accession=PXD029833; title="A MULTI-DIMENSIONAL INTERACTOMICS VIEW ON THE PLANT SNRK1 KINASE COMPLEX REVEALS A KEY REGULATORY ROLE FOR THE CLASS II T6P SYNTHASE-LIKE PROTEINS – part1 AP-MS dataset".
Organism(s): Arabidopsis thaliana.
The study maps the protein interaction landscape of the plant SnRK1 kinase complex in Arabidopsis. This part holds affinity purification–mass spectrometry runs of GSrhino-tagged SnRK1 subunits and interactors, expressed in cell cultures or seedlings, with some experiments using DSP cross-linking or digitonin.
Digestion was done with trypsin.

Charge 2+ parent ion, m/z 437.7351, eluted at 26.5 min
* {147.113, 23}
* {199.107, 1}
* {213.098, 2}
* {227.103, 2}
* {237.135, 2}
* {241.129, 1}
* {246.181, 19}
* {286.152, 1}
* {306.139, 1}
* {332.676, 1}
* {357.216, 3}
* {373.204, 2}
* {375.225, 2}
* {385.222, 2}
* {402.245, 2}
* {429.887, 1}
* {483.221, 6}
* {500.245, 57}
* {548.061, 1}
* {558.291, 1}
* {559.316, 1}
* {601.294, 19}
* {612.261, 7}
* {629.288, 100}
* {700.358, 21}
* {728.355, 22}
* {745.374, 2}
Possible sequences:
1) REVDEVK - very strong, 99%
Formula: C36H63N11O14 | Precursor error: +0.1 ppm | Explained intensity: 93% | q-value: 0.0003
Interpreted peaks: y1 147.113 | y2 246.181 | b2 286.152 | b5-H2O++ 306.139 | y3-H2O 357.216 | y3 375.225 | b3 385.222 | b4-NH3 483.221 | b4 500.245 | a5 601.294 | b5-NH3 612.261 | b5 629.288 | a6 700.358 | b6 728.355